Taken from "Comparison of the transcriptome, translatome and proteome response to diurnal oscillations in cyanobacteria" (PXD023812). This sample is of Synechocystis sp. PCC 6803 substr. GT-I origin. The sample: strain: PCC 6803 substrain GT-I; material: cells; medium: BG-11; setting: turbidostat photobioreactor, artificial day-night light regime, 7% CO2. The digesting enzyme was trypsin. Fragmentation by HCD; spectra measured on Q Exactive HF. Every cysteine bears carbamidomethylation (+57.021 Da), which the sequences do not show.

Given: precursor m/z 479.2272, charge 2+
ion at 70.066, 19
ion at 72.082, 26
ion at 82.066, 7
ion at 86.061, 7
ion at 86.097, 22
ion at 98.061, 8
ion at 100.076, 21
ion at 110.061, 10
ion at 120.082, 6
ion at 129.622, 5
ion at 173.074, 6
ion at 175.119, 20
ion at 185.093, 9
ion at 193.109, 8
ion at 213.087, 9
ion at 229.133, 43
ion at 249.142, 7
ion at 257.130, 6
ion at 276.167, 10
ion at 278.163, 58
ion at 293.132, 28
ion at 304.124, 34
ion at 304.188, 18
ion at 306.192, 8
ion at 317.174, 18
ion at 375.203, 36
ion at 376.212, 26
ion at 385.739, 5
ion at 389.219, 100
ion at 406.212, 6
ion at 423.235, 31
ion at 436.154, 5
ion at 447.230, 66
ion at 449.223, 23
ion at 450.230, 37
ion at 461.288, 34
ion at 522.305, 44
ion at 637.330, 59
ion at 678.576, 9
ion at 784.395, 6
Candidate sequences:
#1 [Acetyl]-MFDVFTR (confident, 99%)
Mods: acetylation on the N-terminus
Precursor mass error: -2.9 ppm
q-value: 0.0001
Measured neutral mass: 956.440 Da
Fragment assignments: y1+ 175.119, y2+ 276.167, y3+ 423.235, y4+ 522.305, y5+ 637.330, y6+ 784.395, b3+ 436.154, y3-NH3+ 406.212, a2+ 293.132, immonium V 72.082, immonium F 120.082